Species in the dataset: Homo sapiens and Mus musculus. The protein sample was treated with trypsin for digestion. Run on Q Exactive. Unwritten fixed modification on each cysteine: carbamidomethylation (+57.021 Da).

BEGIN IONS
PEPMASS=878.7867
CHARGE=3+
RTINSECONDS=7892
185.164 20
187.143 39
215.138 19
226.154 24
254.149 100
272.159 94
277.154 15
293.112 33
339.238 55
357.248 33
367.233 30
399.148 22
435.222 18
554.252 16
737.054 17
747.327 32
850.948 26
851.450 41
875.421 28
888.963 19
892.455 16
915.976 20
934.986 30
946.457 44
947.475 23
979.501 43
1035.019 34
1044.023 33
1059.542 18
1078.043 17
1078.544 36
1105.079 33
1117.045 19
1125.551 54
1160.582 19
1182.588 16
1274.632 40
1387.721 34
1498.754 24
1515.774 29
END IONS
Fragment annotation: y6 at 747.327, y7 at 875.421, y8 at 946.457, y9 at 1059.542, y10 at 1160.582, y11 at 1274.632, y12 at 1387.721, y13 at 1515.774, y18(2+) at 979.501, y19(2+) at 1044.023, y20(2+) at 1125.551, b3 at 272.159, y2-H2O at 293.112, y13-NH3 at 1498.754, y19-H2O(2+) at 1035.019, y20-NH3(2+) at 1117.045, b3-H2O at 254.149, b4-H2O at 367.233, internal TI-CO at 187.143, internal TI at 215.138, internal IY at 277.154, internal GTIY at 435.222
Best candidate: IGTIYEGASNIQLNTIAKHIDAEY
Assignment confidence: 99%
PTMs: none; Calculated monoisotopic mass: 2633.3337 Da; Precursor error: +1.7 ppm; Matched intensity: 63%; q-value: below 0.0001; Residues whose order the peaks leave open: I1-T3, G7-I11, H19-Y24